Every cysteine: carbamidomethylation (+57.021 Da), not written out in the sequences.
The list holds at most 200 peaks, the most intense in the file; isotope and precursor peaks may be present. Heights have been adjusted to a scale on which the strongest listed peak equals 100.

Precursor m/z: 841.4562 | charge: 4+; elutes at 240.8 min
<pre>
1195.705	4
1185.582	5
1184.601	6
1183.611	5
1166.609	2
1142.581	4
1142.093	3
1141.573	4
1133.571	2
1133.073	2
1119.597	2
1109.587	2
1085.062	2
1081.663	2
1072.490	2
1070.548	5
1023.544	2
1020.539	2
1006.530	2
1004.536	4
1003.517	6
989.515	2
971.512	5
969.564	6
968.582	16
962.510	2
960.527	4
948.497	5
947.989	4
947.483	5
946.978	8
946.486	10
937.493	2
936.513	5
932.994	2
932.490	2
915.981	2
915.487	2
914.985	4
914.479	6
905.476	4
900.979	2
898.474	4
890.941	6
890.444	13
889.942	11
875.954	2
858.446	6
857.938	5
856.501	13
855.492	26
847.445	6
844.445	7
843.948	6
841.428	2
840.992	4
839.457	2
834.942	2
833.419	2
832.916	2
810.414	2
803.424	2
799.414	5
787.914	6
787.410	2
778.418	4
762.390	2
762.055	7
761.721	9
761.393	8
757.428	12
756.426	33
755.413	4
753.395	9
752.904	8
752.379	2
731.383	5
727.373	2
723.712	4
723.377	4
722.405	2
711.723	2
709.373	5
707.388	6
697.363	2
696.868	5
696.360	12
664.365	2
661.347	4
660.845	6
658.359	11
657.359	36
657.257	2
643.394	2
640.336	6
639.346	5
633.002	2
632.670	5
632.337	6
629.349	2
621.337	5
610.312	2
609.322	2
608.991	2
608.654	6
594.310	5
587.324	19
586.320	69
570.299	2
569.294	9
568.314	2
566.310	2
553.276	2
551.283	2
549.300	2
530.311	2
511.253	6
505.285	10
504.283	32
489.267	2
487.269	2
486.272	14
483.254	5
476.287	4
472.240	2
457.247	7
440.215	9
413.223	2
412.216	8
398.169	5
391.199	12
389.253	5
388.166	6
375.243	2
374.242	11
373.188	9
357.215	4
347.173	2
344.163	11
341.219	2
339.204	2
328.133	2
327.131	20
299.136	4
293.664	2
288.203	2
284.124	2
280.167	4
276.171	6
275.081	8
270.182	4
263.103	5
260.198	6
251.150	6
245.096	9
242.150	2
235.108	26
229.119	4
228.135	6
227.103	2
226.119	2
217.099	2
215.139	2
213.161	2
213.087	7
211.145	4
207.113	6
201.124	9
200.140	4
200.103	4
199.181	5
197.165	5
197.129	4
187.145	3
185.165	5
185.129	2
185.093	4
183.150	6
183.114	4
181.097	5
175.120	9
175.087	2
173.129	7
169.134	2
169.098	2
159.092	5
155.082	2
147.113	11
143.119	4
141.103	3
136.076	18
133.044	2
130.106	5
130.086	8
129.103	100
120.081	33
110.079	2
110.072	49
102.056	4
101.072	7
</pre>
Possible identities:
  DFKIPM(+15.99)VLHLFDTLHALCNLLVVAPDNLK, 99%
Molecular formula: C155H248N38O41S2 | Monoisotopic mass: 3361.7931 Da | Mass error: +0.8 ppm | Share of listed intensity explained: 66% | From protein: Exocyst complex component 5 (EXOC5, O00471) | Species: Homo sapiens | Precursor neutral mass: 3361.796 Da | Order not fixed by the main ion series: D1-F2, P5-V7, L10-T13
Explained peaks: 110.072 (imm. H) | 120.081 (imm. F) | 129.103 (y(1)-H2O) | 130.086 (y(1)-NH3) | 130.106 (y(1)-H2O isotope) | 133.044 (imm. C(cam)) | 141.103 (int. AP-CO) | 147.113 (y(1)) | 169.098 (int. AP) | 183.150 (int. IP-CO) | 185.093 (int. PD-CO) | 185.129 (int. AL) | 185.165 (int. VL-CO) | 187.145 (int. TL-CO) | 197.129 (int. TL-H2O) | 200.140 (int. NL-CO) | 211.145 (int. IP) | 213.087 (int. PD) | 213.161 (int. VL) | 215.139 (int. TL) | 228.135 (int. NL) | 235.108 (a(2)) | 245.096 (b(2)-H2O) | 251.150 (int. LH) | 260.198 (y(2)) | 263.103 (b(2)) | 270.182 (int. VVA) | 275.081 (int. CN) | 276.171 (int. FK) | 284.124 (int. APD) | 293.664 (y(5)++) | 327.131 (int. PDN) | 328.133 (int. PDN isotope) | 341.219 (int. NLL) | 344.163 (int. PM(+15.99)V) | 357.215 (y(3)-NH3) | 373.188 (b(3)-H2O) | 374.242 (y(3)) | 375.243 (y(3) isotope) | 388.166 (int. LCN) | 389.253 (int. FKI) | 391.199 (b(3)) | 398.169 (int. APDN) | 440.215 (int. PDNL) | 457.247 (int. IPM(+15.99)V) | 472.240 (y(4)-NH3) | 476.287 (y(9)-NH3++) | 486.272 (b(4)-H2O) | 489.267 (y(4)) | 504.283 (b(4)) | 505.285 (b(4) isotope) | 549.300 (b(9)++) | 568.314 (y(5)-H2O) | 569.294 (y(5)-NH3) | 570.299 (y(5)-NH3 isotope) | 586.320 (y(5)) | 587.324 (y(5) isotope) | 594.310 (int. PM(+15.99)VLH) | 608.654 (b(15)+++) | 608.991 (b(15)+++ isotope) | 609.322 (b(15)+++ 2nd isotope) | 632.337 (b(16)+++) | 632.670 (b(16)+++ isotope) | 633.002 (b(16)+++ 2nd isotope) | 639.346 (y(6)-H2O) | 640.336 (y(6)-NH3) | 657.359 (y(6)) | 658.359 (y(6) isotope) | 707.388 (int. PM(+15.99)VLHL) | 723.377 (b(18)+++) | 723.712 (b(18)+++ isotope) | 756.426 (y(7)) | 757.428 (y(7) isotope) | 761.393 (b(19)+++) | 761.721 (b(19)+++ isotope) | 762.055 (b(19)+++ 2nd isotope) | 762.390 (b(19)+++ 3rd isotope) | 787.410 (b(13)++) | 834.942 (b(14)-H2O++) | 839.457 (y(22)+++) | 843.948 (b(14)++) | 844.445 (b(14)++ isotope) | 847.445 (b(7)) | 855.492 (y(8)) | 856.501 (y(8) isotope) | 960.527 (b(8)) | 968.582 (y(9)) | 1004.536 (b(17)++) | 1081.663 (y(10)) | 1133.073 (b(19)-NH3++) | 1133.571 (b(19)-NH3++ isotope) | 1141.573 (b(19)++) | 1195.705 (y(11))

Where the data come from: Organism: Homo sapiens. Sample details: material: fibroblast cells; treatment: interleukin 1-beta; extract: nuclear protein fraction; method: data-dependent LC-MS/MS, Q Exactive, label-free. Protease used: trypsin. Fragmentation type: HCD.